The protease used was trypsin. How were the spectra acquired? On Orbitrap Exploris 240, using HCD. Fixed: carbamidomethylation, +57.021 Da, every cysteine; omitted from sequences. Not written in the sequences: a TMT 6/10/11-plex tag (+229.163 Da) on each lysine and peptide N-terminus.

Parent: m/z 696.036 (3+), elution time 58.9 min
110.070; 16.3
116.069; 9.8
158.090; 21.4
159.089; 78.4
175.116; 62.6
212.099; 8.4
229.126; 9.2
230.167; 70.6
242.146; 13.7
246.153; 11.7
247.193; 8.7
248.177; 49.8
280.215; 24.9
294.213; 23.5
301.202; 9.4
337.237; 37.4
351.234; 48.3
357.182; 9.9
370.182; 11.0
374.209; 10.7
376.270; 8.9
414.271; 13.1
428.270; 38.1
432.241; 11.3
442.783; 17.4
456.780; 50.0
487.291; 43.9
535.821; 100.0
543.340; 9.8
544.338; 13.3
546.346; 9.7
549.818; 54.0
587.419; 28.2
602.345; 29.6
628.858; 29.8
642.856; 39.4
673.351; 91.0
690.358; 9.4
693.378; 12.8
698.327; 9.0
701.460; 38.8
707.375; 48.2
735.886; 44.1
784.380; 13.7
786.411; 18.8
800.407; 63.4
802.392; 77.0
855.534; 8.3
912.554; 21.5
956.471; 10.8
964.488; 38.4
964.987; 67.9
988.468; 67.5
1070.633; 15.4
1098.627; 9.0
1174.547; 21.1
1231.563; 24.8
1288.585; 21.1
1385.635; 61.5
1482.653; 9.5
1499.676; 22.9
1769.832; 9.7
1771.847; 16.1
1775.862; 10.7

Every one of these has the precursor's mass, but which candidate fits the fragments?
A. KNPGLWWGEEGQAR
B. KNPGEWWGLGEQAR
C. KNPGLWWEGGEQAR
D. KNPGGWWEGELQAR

Which one? D, KNPGGWWEGELQAR. Matched ions (b and y): 13 for A, 15 for B, 13 for C and 26 for D.

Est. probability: 0.99
Ion assignments:
- 158.090: y1-NH3
- 159.089: W immonium
- 175.116: y1
- 212.099: int. NP
- 229.126: y2-NH3
- 230.167: intact tag
- 242.146: int. LQ
- 246.153: y2
- 294.213: b1++
- 351.234: b2++
- 357.182: y3-NH3
- 374.209: y3
- 428.270: b4++
- 456.780: b5++
- 487.291: y4
- 549.818: b6++
- 587.419: b1
- 642.856: b7++
- 673.351: y6
- 690.358: parent-NH3+++
- 701.460: b2
- 707.375: b8++
- 735.886: b9++
- 784.380: y7-H2O
- 800.407: b10++
- 802.392: y7
- 855.534: b4
- 912.554: b5
- 988.468: y8
- 1070.633: a6
- 1098.627: b6
- 1174.547: y9
- 1231.563: y10
- 1288.585: y11
- 1385.635: y12
- 1482.653: y13-NH3
- 1499.676: y13